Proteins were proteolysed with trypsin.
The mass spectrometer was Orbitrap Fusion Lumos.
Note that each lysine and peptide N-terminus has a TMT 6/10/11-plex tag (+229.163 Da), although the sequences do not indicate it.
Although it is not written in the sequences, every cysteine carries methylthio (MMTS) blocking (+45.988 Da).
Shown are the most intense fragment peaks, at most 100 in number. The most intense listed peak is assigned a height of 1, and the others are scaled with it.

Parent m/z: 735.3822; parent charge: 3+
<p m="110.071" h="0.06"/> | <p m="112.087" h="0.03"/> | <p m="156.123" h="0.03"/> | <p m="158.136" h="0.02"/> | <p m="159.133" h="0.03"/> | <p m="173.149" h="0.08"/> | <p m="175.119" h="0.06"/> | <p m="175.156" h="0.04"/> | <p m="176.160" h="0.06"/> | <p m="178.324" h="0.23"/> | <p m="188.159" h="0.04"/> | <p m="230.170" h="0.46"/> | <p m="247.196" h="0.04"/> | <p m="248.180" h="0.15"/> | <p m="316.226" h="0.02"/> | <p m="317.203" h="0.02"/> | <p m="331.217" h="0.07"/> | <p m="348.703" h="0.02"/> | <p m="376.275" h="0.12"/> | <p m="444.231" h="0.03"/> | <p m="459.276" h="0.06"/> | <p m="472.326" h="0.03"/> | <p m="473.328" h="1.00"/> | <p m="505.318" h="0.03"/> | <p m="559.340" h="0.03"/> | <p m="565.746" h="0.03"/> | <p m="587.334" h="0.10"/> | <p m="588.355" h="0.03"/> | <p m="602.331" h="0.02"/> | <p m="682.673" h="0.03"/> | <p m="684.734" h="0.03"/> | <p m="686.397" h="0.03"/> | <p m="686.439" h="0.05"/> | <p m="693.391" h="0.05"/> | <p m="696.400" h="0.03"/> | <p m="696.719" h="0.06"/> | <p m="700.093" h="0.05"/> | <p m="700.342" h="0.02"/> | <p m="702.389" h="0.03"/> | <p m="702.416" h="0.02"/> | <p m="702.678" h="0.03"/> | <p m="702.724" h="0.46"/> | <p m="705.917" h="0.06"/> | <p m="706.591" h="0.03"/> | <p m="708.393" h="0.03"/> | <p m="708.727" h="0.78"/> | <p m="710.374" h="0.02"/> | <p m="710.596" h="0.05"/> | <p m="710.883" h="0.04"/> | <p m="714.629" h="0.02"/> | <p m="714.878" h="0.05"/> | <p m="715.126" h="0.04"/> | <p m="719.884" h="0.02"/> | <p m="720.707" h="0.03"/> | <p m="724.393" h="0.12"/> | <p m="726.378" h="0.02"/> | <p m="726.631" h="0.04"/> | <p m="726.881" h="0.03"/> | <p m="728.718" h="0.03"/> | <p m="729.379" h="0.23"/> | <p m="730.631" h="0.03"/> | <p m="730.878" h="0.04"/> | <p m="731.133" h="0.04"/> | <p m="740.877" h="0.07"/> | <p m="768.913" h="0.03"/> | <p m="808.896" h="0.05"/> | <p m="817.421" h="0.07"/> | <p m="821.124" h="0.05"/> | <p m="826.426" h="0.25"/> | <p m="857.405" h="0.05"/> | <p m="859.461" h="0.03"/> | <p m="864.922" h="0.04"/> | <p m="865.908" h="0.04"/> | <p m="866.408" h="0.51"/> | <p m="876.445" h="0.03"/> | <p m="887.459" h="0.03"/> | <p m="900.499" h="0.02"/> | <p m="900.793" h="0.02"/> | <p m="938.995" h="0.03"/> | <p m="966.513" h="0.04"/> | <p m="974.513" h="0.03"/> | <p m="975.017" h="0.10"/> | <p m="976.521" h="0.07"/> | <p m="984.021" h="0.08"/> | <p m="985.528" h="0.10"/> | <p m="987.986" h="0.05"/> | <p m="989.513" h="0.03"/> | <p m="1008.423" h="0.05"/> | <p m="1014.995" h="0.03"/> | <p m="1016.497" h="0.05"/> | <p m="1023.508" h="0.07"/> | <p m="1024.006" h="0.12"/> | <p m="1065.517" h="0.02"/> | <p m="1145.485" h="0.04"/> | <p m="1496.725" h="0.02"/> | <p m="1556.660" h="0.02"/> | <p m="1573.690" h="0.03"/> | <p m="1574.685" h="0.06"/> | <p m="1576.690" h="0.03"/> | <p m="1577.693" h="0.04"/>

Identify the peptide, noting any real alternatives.
TQQHYY(ph)EKDPK [near certain]

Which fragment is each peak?
- y1, 376.275
- y2, 473.328
- y3, 588.355
- y7²⁺, 740.877
- b1, 331.217
- b2, 459.276
- b3, 587.334
- b4, 724.393
- b5, 887.459
- b5²⁺, 444.231
- b6²⁺, 565.746
- b8²⁺, 808.896
- b9²⁺, 866.408
- y9-NH3²⁺, 864.922
- b9-H2O²⁺, 857.405
- a3, 559.340
- a4, 696.400
- a5, 859.461
- precursor-H3PO4³⁺, 702.724
- precursor-H2O³⁺, 729.379
- EKD internal, 602.331
- H immonium, 110.071
- cleaved tag, 230.170

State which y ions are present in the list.
y1, y2, y3 and y7.